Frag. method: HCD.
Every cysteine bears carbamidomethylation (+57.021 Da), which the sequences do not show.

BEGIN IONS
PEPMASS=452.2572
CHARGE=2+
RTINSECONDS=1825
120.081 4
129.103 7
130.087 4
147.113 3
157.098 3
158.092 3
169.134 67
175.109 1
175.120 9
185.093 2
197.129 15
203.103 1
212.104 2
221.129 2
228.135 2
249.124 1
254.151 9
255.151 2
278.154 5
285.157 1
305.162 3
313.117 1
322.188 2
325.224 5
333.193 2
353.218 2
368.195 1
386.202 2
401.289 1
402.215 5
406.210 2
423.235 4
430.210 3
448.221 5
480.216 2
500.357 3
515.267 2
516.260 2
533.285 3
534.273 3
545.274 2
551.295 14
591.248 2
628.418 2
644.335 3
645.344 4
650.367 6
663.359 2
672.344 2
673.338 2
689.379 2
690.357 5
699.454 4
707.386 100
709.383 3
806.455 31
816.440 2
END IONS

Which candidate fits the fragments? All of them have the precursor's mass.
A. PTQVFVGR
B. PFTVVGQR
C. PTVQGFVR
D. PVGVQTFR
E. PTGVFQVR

Answer: D
In terms of matched b and y ions, the counts are 2 for A, 2 for B, 2 for C, 10 for D and 2 for E.

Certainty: 99%
Peaks accounted for: 175.12 (y1), 322.19 (y2), 423.24 (y3), 551.30 (y4), 650.37 (y5), 707.39 (y6), 806.46 (y7), 197.13 (b2), 254.15 (b3), 353.22 (b4), 158.09 (y1-NH3), 305.16 (y2-NH3), 406.21 (y3-NH3), 533.29 (y4-H2O), 534.27 (y4-NH3), 689.38 (y6-H2O), 690.36 (y6-NH3), 169.13 (a2), 325.22 (a4), 129.10 (int(VG-CO)), 157.10 (int(VG)), 221.13 (int(TF-CO)), 228.14 (int(VQ)), 249.12 (int(TF)), 285.16 (int(GVQ)), 386.20 (int(GVQT)), 120.08 (imm F)